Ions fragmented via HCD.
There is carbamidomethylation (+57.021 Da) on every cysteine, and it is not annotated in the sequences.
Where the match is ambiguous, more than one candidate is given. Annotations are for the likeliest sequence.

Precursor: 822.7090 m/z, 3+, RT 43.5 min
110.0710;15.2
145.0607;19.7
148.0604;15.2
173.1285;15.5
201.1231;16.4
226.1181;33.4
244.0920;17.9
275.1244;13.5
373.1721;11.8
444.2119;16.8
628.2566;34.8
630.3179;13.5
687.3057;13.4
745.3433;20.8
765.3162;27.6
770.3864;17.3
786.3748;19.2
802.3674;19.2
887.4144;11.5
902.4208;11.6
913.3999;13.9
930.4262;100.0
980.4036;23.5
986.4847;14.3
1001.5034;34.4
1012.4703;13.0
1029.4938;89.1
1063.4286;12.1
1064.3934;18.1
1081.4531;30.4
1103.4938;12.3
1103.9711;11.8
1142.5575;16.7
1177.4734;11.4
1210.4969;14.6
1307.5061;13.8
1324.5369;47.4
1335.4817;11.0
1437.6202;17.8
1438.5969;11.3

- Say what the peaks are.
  [(148.0604, "y_1+"), (628.2566, "y_5+"), (765.3162, "y_6+"), (980.4036, "y_8+"), (1081.4531, "y_9+"), (1210.4969, "y_10+"), (1324.5369, "y_11+"), (1437.6202, "y_12+"), (145.0607, "b_1+"), (373.1721, "b_3+"), (630.3179, "b_5+"), (745.3433, "b_6+"), (802.3674, "b_7+"), (930.4262, "b_8+"), (1029.4938, "b_9+"), (1103.4938, "b_19++"), (1307.5061, "y_11-NH3+"), (226.1181, "b_2-H2O+"), (913.3999, "b_8-NH3+"), (1012.4703, "b_9-NH3+"), (1001.5034, "a_9+"), (244.0920, "int(NE)"), (275.1244, "int(HH)"), (110.0710, "imm(H)")]

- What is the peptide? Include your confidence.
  {"(carb)-TVETRDGQVINETSQHHDDLE": "confident, 99%"}

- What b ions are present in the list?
  b1, b3, b5, b6, b7, b8, b9 and b19.

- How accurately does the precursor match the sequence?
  -0.1 ppm, based on a calculated m/z of 822.7091.